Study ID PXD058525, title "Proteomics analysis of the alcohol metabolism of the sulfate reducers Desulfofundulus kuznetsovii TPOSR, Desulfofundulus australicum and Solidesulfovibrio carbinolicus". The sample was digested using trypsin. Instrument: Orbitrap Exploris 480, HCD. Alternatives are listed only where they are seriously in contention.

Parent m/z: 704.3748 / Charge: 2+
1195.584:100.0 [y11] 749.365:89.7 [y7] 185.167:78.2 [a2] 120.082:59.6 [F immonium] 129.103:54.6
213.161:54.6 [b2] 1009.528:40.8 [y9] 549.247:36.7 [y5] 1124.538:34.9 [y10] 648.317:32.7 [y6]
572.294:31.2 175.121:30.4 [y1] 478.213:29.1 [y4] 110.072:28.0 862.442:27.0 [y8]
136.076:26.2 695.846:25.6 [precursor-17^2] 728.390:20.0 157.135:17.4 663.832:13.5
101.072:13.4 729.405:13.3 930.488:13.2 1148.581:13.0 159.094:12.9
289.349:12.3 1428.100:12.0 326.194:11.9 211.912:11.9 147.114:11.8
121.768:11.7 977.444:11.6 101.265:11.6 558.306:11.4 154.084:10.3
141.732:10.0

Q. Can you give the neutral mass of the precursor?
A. The neutral mass is 1406.735 Da, from (m/z − 1.00728) × 2.

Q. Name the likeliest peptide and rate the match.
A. LVADFLTVAGMN[Deamidated]R
P(correct): 95%
Could also be: none in contention

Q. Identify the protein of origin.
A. Ribose-phosphate pyrophosphokinase (prs, A0A4V0YQP3, Solidesulfovibrio carbinolicus), residues 113 to 125.

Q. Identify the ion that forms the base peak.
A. The ion y11 accounts for m/z 1195.584: the last 11 residues (ADFLTVAGMNR), charge 1+.

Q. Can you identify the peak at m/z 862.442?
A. Assignment for m/z 862.442: y8, i.e. the last 8 residues (LTVAGMNR), charge 1+.

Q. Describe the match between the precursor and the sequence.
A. Calculation gives m/z 704.3687, hence an error of +8.7 ppm.